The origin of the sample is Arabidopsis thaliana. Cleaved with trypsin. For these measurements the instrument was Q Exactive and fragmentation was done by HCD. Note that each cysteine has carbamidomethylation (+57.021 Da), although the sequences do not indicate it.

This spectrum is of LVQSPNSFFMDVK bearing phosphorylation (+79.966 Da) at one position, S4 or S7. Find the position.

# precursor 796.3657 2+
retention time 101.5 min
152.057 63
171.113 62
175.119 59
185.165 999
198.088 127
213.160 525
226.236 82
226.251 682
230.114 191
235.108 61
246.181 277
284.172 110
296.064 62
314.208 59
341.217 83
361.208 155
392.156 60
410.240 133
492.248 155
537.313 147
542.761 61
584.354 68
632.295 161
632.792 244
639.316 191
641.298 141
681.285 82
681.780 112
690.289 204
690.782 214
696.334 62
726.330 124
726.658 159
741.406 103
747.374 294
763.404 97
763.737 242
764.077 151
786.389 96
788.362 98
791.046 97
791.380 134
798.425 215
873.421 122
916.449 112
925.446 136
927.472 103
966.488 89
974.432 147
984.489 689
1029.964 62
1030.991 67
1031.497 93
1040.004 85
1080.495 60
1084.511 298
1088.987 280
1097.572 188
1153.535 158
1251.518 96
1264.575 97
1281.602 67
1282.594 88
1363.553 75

S4 is the modified position, so the peptide reads LVQS[+79.9663]PNSFFMDVK. Localization to S4 is in line with y9 2+ at 542.761, y7 at 873.421 and y9 at 1084.511; localization to S7 is not.

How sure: 99%
Labelled peaks:
* 185.165 = a2
* 213.160 = b2
* 1084.511 = y9
* 747.374 = precursor-H3PO4 2+
* 246.181 = y2
* 690.289 = y11 2+
* 639.316 = y5
* 1153.535 = y10-H3PO4
* 361.208 = y3
* 492.248 = y4
* 641.298 = y11-H3PO4 2+
* 410.240 = b4-H3PO4
* 873.421 = y7
* 681.780 = y11-NH3 2+
* 1251.518 = y10
* 786.389 = y6
* 341.217 = b3
* 681.285 = y11-H2O 2+
* 1281.602 = y11-H3PO4
* 296.064 = int QS[+79.9663]
* 235.108 = int SF
* 542.761 = y9 2+